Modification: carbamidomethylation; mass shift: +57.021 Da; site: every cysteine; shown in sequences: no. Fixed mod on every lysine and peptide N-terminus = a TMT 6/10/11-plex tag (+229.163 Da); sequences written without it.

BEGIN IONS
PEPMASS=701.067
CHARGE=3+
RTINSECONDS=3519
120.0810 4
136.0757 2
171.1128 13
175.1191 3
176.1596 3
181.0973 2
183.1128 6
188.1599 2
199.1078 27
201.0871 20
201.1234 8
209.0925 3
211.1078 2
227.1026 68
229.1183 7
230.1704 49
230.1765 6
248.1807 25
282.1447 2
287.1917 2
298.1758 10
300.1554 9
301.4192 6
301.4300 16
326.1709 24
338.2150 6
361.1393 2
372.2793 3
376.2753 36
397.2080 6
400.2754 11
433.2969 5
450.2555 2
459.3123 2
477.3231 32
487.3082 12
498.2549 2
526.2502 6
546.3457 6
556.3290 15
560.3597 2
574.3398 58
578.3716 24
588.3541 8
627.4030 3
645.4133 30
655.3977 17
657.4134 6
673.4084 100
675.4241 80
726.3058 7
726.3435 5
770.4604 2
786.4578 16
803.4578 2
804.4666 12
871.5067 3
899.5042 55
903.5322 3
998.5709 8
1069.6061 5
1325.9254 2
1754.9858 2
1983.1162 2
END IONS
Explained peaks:
- 673.4084: b5
- 675.4241: y4
- 227.1026: internal-PE
- 574.3398: b4
- 899.5042: b7
- 230.1704: tag ion
- 376.2753: y1
- 477.3231: y2
- 645.4133: a5
- 199.1078: internal-PT
- 326.1709: internal-VPE
- 578.3716: y3
- 201.0871: internal-AE
- 655.3977: b5-H2O
- 786.4578: y5-H2O
- 556.3290: b4-H2O
- 171.1128: internal-VA
- 804.4666: y5
- 487.3082: b3
- 400.2754: b2
- 300.1554: internal-EVA
- 998.5709: b8
- 201.1234: internal-LS
- 229.1183: internal-EV
- 657.4134: y4-H2O
- 397.2080: internal-PEVA
- 546.3457: a4
- 183.1128: internal-LS-H2O
- 526.2502: internal-PEVAE
- 338.2150: y4++
- 1069.6061: b9
- 871.5067: a7
- 209.0925: internal-PE-H2O
- 903.5322: y6
- 372.2793: a2
- 560.3597: y3-H2O
- 287.1917: b1
- 181.0973: internal-PT-H2O
- 211.1078: internal-EV-H2O
- 459.3123: a3
- 770.4604: b6
- 282.1447: internal-EVA-H2O
Rank 1: GLSSVPEVAEVEPTTK
Estimated confidence: 0.99
Calculated mass: 2100.1720 Da
Matched intensity: 87%
Bond coverage: 15 of 15
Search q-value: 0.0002
Organism: Mus musculus
Residues the ladder does not order: none

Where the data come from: The biological source of the sample is Mus musculus. Digestion: trypsin. Acquired on Q Exactive HF with HCD.